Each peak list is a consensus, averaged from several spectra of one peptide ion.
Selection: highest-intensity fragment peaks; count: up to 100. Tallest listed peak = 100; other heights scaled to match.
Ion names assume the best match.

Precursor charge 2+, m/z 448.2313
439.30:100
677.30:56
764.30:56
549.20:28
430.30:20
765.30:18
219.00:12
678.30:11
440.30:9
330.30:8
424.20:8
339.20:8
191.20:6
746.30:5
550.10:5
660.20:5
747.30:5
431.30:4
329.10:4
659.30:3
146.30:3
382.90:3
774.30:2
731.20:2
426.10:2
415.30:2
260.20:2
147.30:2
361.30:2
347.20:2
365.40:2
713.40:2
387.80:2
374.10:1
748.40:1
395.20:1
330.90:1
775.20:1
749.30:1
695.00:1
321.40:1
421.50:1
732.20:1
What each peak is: 260.20: y2 +LK, 549.20: y5 +TST, 677.30: y6 +Q, 339.20: y6 2+, 764.30: y7 +S, 382.90: y7 2+, 219.00: b2 +MS, 659.30: y6-H2O, 660.20: y6-NH3, 746.30: y7-H2O, 329.10: b3-H2O, 731.20: b7-H2O, 191.20: a2, 330.30: y6-H2O 2+ or b3-NH3, 430.30: y4-H2O or b4-H2O, 439.30: prec-H2O 2+, 550.10: y5 isotope, 678.30: y6 isotope, 765.30: y7 isotope
Ranking:
1. MSQTSTLK 99%
Molecular formula: C36H66N10O14S
Calculated monoisotopic mass: 894.4481 Da
Explained intensity: 86%
Protein: Glycerol uptake facilitator protein (glpF, P0AER0)
Residues: 1-8
Order taken from the database: T4-T6, L7-K8

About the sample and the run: Species: Escherichia coli. Method used for fragmentation: CID. Fragment masses are of low resolution, good to about 0.5 m/z.